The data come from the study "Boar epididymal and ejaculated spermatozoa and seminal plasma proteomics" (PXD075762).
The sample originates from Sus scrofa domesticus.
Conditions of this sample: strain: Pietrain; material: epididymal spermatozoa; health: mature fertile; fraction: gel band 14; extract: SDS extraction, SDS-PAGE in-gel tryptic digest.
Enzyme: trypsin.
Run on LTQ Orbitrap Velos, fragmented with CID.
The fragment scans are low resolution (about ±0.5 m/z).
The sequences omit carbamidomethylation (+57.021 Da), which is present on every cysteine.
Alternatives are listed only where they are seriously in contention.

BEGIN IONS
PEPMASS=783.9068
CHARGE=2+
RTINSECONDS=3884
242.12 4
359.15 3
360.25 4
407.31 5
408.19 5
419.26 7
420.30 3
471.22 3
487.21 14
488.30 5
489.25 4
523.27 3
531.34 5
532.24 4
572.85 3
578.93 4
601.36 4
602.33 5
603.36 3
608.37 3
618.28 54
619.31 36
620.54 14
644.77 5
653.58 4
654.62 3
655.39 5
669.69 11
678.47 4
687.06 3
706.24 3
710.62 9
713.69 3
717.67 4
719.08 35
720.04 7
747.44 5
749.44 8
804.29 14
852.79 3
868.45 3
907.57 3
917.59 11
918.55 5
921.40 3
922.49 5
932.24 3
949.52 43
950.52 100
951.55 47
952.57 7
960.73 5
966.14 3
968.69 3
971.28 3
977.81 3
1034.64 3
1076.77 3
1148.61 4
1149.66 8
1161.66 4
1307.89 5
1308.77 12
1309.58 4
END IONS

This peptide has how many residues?
Number of residues: 14.

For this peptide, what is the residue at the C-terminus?
Leucine or isoleucine, i.e. L/I.

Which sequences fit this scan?
YVRPGGGYVPNFQL, probability 0.99

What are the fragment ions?
y3 +FQL = 407.31, y5 +PN = 618.28, y11 = 1148.61, b3 +YVR = 419.26, b9 = 949.52, y2-H2O = 242.12, y5-NH3 = 601.36, a6 = 602.33